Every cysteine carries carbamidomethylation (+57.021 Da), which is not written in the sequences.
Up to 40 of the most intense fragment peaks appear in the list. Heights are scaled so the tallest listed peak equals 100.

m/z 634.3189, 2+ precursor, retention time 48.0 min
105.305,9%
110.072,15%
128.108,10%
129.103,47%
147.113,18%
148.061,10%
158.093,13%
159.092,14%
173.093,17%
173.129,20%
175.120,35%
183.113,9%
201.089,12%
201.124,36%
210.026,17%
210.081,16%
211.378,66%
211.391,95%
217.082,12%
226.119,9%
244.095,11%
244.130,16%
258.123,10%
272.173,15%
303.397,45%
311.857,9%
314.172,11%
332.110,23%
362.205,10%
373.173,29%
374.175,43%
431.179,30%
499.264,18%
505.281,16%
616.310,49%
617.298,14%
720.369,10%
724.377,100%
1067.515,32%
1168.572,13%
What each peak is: imm(H) at 110.072, y1-H2O+ at 129.103, y1+ at 147.113, a2+ at 173.129, b2-H2O+ at 183.113, b2+ at 201.124, int(TDD) at 332.110, y4+ at 362.205, b4+ at 431.179, y5+ at 499.264, y7+ at 724.377, y10+ at 1067.515, y11+ at 1168.572
Match: VTDDLPQHGTGK
Confidence: secure
Competing matches: n/a
Modifications: none
Bonds covered: 7 of 11
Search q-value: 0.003
Source protein: GM14349p (anon-WO0153538.36, Q9VAC1)
Taxon: Drosophila melanogaster
Precursor neutral mass: 1266.623 Da
Cleavage: one end was not made by the enzyme

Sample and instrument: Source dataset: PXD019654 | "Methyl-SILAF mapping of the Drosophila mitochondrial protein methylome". The sample originates from Drosophila melanogaster. Peptides were produced with trypsin as the protease. Ions fragmented via HCD.